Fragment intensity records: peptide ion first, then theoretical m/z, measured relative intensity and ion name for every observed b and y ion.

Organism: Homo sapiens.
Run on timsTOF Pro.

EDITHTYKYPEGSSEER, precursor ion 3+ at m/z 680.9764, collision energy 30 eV
304.162 / 24 = y2,
445.696 / 100 = y8^2+,
459.209 / 14 = b4,
494.740 / 13 = b8^2+,
520.236 / 14 = y4,
527.228 / 21 = y9^2+,
576.272 / 22 = b9^2+,
591.275 / 22 = y10^2+,
596.267 / 14 = b5,
607.268 / 14 = y5,
624.798 / 11 = b10^2+,
664.290 / 22 = y6,
672.807 / 21 = y11^2+,
689.320 / 14 = b11^2+,
697.315 / 19 = b6,
723.331 / 9 = y12^2+,
791.860 / 12 = y13^2+,
793.332 / 18 = y7,
842.384 / 11 = y14^2+,
860.378 / 21 = b7,
890.385 / 20 = y8,
898.926 / 29 = y15^2+,
988.473 / 7 = b8,
1053.448 / 3 = y9,
1151.537 / 9 = b9

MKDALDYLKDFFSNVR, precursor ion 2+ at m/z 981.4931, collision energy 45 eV
260.143 / 76 = b2,
375.170 / 65 = b3,
388.230 / 58 = y3,
475.262 / 29 = y4,
559.291 / 68 = b5,
622.331 / 27 = y5,
674.318 / 60 = b6,
769.399 / 53 = y6,
837.381 / 88 = b7,
884.426 / 69 = y7,
950.465 / 33 = b8,
1012.521 / 58 = y8,
1193.587 / 100 = b10,
1288.668 / 32 = y10

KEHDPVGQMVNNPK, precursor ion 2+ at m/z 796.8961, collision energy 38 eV
244.166 / 27 = y2,
258.145 / 17 = b2,
358.208 / 11 = y3,
395.204 / 15 = b3,
472.251 / 32 = y4,
510.231 / 100 = b4,
571.320 / 6 = y5,
607.283 / 6 = b5,
702.360 / 17 = y6,
706.352 / 3 = b6,
887.440 / 20 = y8,
891.432 / 6 = b8,
986.509 / 6 = y9,
1022.472 / 6 = b9,
1083.562 / 39 = y10,
1121.541 / 23 = b10,
1198.589 / 7 = y11,
1349.627 / 12 = b12

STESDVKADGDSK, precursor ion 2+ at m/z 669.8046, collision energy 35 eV
520.189 / 94 = b5,
521.220 / 86 = y5,
592.257 / 100 = y6,
720.352 / 28 = y7,
819.421 / 40 = y8,
1021.480 / 28 = y10,
1150.522 / 68 = y11

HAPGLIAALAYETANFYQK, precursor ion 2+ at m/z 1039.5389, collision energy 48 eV
209.103 / 17 = b2,
275.171 / 82 = y2,
438.235 / 100 = y3,
476.262 / 35 = b5,
585.303 / 32 = y4,
589.346 / 77 = b6,
660.383 / 66 = b7,
699.346 / 71 = y5,
731.420 / 29 = b8,
770.383 / 51 = y6,
844.504 / 17 = b9,
871.431 / 81 = y7,
915.541 / 14 = b10,
1000.473 / 32 = y8,
1163.537 / 35 = y9,
1234.574 / 14 = y10,
1347.658 / 31 = y11,
1418.695 / 48 = y12,
1489.732 / 13 = y13,
1602.816 / 36 = y14

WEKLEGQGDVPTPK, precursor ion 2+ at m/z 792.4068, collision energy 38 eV
244.166 / 100 = y2,
316.129 / 69 = b2,
345.213 / 84 = y3,
442.266 / 50 = y4,
444.224 / 56 = b3,
541.334 / 57 = y5,
557.308 / 63 = b4,
686.351 / 32 = b5,
713.383 / 57 = y7,
743.372 / 16 = b6,
871.431 / 37 = b7,
898.463 / 87 = y9,
1027.505 / 51 = y10,
1043.479 / 53 = b9,
1140.589 / 85 = y11,
1239.600 / 74 = b11,
1340.648 / 15 = b12

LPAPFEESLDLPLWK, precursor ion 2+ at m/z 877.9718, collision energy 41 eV
211.144 / 42 = b2,
282.181 / 30 = b3,
333.192 / 50 = y2,
379.234 / 28 = b4,
446.276 / 64 = y3,
526.302 / 29 = b5,
543.329 / 49 = y4,
655.345 / 34 = b6,
656.413 / 100 = y5,
771.440 / 64 = y6,
784.388 / 19 = b7,
871.420 / 17 = b8,
884.524 / 8 = y7,
971.556 / 8 = y8,
1099.531 / 43 = b10,
1100.599 / 29 = y9,
1212.615 / 27 = b11,
1229.641 / 35 = y10,
1422.751 / 16 = b13,
1473.762 / 8 = y12,
1544.800 / 8 = y13

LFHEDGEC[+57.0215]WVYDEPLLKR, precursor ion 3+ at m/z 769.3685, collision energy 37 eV
378.242 / 77 = y6^2+,
398.219 / 17 = b3,
517.287 / 65 = y8^2+,
527.261 / 30 = b4,
529.382 / 15 = y4,
566.822 / 92 = y9^2+,
587.735 / 20 = b9^2+,
626.435 / 18 = y5,
642.288 / 17 = b5,
659.861 / 62 = y10^2+,
699.310 / 100 = b6,
755.477 / 83 = y6,
776.314 / 83 = b12^2+,
828.352 / 68 = b7,
870.504 / 39 = y7,
954.943 / 42 = y15^2+,
988.383 / 58 = b8,
1023.473 / 73 = y16^2+,
1033.568 / 91 = y8,
1132.636 / 32 = y9,
1174.462 / 17 = b9

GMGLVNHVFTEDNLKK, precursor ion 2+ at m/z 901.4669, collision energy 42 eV
275.208 / 92 = y2,
359.175 / 38 = b4,
502.335 / 100 = y4,
617.362 / 11 = y5,
709.345 / 56 = b7,
746.404 / 28 = y6,
808.413 / 46 = b8,
955.482 / 26 = b9,
994.520 / 11 = y8,
1093.589 / 33 = y9

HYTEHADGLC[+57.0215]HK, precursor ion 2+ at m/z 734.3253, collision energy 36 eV
284.172 / 100 = y2,
301.130 / 71 = b2,
444.202 / 70 = y3,
531.220 / 49 = b4,
614.308 / 67 = y5,
729.335 / 86 = y6,
739.316 / 77 = b6,
911.364 / 34 = b8,
937.431 / 81 = y8,
1184.479 / 36 = b10

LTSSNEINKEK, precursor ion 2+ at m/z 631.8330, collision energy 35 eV
404.250 / 16 = y3,
518.293 / 30 = y4,
631.377 / 80 = y5,
632.289 / 57 = b6,
760.420 / 63 = y6,
874.463 / 71 = y7,
961.495 / 100 = y8,
1149.575 / 14 = y10

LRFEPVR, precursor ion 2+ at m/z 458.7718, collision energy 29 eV
270.192 / 28 = b2,
274.187 / 11 = y2,
371.240 / 55 = y3,
417.261 / 77 = b3,
500.283 / 33 = y4,
546.303 / 36 = b4,
643.356 / 43 = b5,
647.351 / 100 = y5,
742.425 / 15 = b6